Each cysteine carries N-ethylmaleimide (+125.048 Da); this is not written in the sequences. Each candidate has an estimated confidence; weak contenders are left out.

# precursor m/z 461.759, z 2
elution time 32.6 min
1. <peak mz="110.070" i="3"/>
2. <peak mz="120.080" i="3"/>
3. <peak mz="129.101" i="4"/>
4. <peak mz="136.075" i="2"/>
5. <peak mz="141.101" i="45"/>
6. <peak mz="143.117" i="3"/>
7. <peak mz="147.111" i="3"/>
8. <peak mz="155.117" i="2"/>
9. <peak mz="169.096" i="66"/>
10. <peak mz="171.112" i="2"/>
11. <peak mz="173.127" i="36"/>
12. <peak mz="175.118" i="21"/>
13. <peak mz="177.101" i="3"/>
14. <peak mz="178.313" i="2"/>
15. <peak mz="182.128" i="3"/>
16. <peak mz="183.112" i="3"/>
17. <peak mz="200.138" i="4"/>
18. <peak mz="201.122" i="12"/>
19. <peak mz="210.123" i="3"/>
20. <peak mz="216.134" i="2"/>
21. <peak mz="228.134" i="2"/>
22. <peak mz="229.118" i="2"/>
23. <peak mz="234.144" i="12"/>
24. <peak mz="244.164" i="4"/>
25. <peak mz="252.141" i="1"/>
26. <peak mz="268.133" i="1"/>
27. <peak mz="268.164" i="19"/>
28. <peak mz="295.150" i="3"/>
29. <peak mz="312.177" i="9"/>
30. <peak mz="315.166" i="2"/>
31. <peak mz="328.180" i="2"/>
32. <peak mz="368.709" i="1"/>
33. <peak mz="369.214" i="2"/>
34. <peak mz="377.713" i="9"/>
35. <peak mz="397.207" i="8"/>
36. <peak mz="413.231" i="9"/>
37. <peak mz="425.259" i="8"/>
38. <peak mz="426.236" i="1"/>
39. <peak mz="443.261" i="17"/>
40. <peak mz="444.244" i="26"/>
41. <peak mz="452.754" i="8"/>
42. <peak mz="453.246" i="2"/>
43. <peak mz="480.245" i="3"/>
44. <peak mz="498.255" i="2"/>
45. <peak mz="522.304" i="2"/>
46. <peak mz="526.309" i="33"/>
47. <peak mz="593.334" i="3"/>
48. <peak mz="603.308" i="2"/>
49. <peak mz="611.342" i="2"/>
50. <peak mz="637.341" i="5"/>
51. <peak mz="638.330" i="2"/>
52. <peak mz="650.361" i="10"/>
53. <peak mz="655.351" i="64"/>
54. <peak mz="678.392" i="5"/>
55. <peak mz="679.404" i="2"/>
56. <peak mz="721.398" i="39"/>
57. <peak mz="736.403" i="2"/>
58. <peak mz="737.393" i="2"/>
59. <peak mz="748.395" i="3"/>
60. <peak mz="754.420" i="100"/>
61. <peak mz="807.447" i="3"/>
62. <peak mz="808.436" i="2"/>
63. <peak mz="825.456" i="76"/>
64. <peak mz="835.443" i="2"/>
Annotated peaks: 175.118 (y1) | 312.177 (y2) | 425.259 (y3) | 526.309 (y4) | 655.351 (y5) | 328.180 (y5++) | 754.420 (y6) | 377.713 (y6++) | 825.456 (y7) | 413.231 (y7++) | 169.096 (b2) | 268.164 (b3) | 397.207 (b4) | 498.255 (b5) | 611.342 (b6) | 748.395 (b7) | 295.150 (y2-NH3) | 637.341 (y5-H2O) | 638.330 (y5-NH3) | 736.403 (y6-H2O) | 737.393 (y6-NH3) | 368.709 (y6-H2O++) | 807.447 (y7-H2O) | 808.436 (y7-NH3) | 480.245 (b5-H2O) | 593.334 (b6-H2O) | 141.101 (a2) | 369.214 (a4) | 452.754 (p-H2O++) | 453.246 (p-NH3++) | 143.117 (int AV-CO) | 171.112 (int AV) | 201.122 (int VE-CO) | 229.118 (int VE) | 110.070 (imm(H))
Shortlist: {"PAVETIHR": "99%"}
PTMs: none
Formula: C40H67N13O12
Explained intensity: 73%
Stretches of unproven order: none

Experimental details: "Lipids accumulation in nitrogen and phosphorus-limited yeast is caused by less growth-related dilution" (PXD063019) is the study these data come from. Species in the dataset: Yarrowia lipolytica and Rhodotorula toruloides. Conditions of this sample: strain: IFO0880; material: cells; method: label-free data-dependent acquisition, Orbitrap Fusion Lumos. The digesting enzyme was trypsin. The peptide ions were fragmented by HCD.